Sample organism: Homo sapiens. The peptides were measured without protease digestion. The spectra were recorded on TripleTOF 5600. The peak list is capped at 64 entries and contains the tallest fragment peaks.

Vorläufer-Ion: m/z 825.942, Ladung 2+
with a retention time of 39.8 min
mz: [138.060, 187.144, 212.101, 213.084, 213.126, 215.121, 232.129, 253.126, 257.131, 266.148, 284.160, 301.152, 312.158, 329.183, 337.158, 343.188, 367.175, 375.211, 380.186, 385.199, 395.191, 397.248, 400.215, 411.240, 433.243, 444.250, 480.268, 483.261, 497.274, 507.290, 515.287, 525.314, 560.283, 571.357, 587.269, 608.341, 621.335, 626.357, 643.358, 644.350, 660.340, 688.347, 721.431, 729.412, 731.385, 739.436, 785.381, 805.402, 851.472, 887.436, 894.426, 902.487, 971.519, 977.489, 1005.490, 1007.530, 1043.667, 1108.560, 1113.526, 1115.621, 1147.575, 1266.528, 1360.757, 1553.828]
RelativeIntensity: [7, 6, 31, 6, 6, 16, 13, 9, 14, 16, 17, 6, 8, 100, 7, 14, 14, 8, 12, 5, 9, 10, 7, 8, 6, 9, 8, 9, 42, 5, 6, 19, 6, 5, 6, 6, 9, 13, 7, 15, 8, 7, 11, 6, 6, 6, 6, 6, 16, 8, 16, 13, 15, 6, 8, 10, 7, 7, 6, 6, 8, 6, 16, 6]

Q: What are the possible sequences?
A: TLQTVTIYSFPAPNV, 99%

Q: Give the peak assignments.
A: 329.183 y3, 497.274 y5, 212.101 int PN, 525.314 b5-H2O, 266.148 int PAP, 894.426 y8, 644.350 b6, 343.188 b3, 626.357 b6-H2O, 232.129 y2, 902.487 b8-H2O, 380.186 int PAPN, 1007.530 b9, 444.250 b4, 312.158 y3-NH3, 400.215 y4, 1108.560 y10, 739.436 b7-H2O, 731.385 y7, 187.144 a2

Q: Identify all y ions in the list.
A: y2, y3, y4, y5, y7, y8 and y10.

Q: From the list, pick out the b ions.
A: b3, b4, b6 and b9.

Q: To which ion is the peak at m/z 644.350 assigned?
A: For m/z 644.350, the assignment is b6: the first 6 residues (TLQTVT), charge 1+.